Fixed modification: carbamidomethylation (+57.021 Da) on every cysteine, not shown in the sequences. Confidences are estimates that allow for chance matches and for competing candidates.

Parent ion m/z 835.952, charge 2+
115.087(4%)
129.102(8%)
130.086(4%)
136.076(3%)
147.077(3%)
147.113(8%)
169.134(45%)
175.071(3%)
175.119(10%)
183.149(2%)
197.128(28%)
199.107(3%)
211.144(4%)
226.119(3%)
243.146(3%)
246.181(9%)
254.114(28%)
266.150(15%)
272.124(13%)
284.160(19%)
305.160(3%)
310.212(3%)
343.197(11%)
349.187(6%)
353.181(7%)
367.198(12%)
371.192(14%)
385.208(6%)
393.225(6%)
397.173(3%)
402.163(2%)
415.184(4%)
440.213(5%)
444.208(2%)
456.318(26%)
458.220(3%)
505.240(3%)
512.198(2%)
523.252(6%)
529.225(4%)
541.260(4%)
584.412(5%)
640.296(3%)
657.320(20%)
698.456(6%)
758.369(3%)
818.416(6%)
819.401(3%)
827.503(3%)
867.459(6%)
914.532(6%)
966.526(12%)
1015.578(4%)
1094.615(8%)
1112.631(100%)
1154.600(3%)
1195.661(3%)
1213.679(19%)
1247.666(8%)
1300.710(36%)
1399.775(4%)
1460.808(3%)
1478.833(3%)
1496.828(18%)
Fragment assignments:
1112.631 → y10+
169.134 → int. PV-CO
1300.710 → y12+
254.114 → b3-H2O+
197.128 → int. PV
456.318 → y4+
657.320 → int. PTSENK
1213.679 → y11+
284.160 → int. SPV
1496.828 → y14+
266.150 → int. SPV-H2O
371.192 → b4+
272.124 → b3+
343.197 → a4+
246.181 → y2+
147.113 → y1+
1094.615 → y10-H2O+
129.102 → y1-H2O+
353.181 → b4-H2O+
385.208 → int. PVST
698.456 → y6+
914.532 → y8+
584.412 → y5+
440.213 → b5-H2O+
529.225 → int. PTSEN
130.086 → y1-NH3+
211.144 → int. PI
1015.578 → y9+
541.260 → b6-H2O+
415.184 → int. PTSE
1399.775 → y13+
458.220 → b5+
147.077 → a2+
1195.661 → y11-H2O+
243.146 → int. NK
1478.833 → y14-H2O+
199.107 → int. TP
310.212 → int. PIV
827.503 → y7+
175.071 → b2+
183.149 → int. PI-CO
Candidates:
1) SSPVSTPTSENKPIVK - 99%
Calculated monoisotopic mass: 1669.8887 Da
Neutral mass: 1669.889 Da

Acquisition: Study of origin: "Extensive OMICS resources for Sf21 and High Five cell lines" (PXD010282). Species in the dataset: Spodoptera frugiperda and Trichoplusia ni. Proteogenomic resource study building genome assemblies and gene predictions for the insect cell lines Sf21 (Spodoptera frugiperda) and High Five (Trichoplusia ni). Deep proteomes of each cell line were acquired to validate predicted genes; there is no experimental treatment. Conditions of this sample: strain: Sf21; material: cells; extract: tryptic peptides, high pH reversed-phase prefractionated; method: MaxQuant Andromeda peak list, HCD FTMS. The digesting enzyme was trypsin. Fragment m/z values are singly charged equivalents where a charge could be assigned, and as recorded otherwise.